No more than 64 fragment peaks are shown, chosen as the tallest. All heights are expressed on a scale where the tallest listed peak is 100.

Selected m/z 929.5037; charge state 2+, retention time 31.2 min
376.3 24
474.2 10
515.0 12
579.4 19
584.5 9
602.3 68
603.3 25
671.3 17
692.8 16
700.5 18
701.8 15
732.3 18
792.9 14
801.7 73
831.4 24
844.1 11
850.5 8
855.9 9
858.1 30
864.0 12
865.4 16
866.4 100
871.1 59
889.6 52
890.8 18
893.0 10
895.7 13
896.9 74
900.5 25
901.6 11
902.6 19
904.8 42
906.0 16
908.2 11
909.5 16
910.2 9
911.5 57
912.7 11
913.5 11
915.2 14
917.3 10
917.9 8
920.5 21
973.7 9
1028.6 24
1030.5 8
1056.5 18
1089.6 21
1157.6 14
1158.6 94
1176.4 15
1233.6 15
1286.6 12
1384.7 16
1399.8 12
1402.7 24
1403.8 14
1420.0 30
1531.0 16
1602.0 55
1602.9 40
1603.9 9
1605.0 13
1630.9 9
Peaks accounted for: 376.3 y_1, 602.3 y_3, 474.2 b_2, 603.3 b_3, 732.3 b_4, 1089.6 b_5, 1028.6 y_5-H3PO4, 515.0 y_5-H3PO4++, 1157.6 y_6-H3PO4, 579.4 y_6-H3PO4++, 1286.6 y_7-H3PO4, 1399.8 y_8-H3PO4, 700.5 y_8-H3PO4++, 1158.6 b_6-H3PO4, 692.8 y_7++ or b_8-H3PO4++, 1384.7 y_7 or b_8-H3PO4, 920.5 parent-H2O++
Potential peptides:
1. [TMT6plex]-MLEEK[TMT6plex]S[Phospho]PEK[TMT6plex] | high
Modifications: a TMT 6/10/11-plex tag on the N-terminus, a TMT 6/10/11-plex tag on K5, phosphorylation on S6 and a TMT 6/10/11-plex tag on K9
Chemical formula: C70[13C]12H140N14[15N]3O26PS
Calculated mass: 1856.9927 Da
Mass error: +0.1 ppm
Bond coverage: 6 of 8
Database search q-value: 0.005
Protein: Microtubule-associated protein 1A (MAP1A, P78559)
Observed mass: 1856.993 Da
Residues the ladder does not order: M1-L2, P7-E8

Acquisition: Organism(s): Homo sapiens. The study examines how short (3 h) amino acid withdrawal remodels the phosphoproteome of cytosolic and nuclear fractions of HEK293T cells. Fractionated samples from fed and starved cells were combined by TMT labelling, enriched for phosphopeptides and split into high-pH fractions. Experimental condition: strain: HEK293T; material: cells; extract: phosphopeptide enrichment (Fe-NTA); fraction: 6. Protein cleavage by trypsin. The peptide ions were fragmented by CID; the mass spectrometer was Orbitrap Fusion Lumos. Expect fragment mass errors of up to 0.5 m/z.